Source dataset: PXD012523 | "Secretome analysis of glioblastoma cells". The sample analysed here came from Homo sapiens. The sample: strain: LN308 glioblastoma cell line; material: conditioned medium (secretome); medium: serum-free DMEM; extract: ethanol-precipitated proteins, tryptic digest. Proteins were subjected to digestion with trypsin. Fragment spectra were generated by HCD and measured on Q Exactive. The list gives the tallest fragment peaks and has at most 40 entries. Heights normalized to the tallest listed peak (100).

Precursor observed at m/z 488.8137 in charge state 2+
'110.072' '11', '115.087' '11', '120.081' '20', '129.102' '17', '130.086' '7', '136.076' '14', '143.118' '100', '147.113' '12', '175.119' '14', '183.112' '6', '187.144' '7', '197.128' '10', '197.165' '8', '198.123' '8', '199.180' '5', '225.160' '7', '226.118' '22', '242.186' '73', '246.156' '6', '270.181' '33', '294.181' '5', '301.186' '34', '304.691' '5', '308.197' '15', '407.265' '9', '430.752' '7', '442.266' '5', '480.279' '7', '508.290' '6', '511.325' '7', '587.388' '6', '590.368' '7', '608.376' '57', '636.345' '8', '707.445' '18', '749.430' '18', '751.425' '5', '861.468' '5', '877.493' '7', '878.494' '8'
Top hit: (cam)-IVVPPLPGK
Probability correct: 70%
Precursor neutral mass: 975.613 Da
Annotation: 129.10 y1-H2O+, 130.09 y1-NH3+, 143.12 a1+, 147.11 y1+, 197.13 VP internal, 242.19 a2+, 270.18 b2+, 294.18 VPP internal, 301.19 y3+, 304.69 y6++, 308.20 PPL internal, 407.27 VPPL internal, 511.33 y5+, 608.38 y6+, 707.45 y7+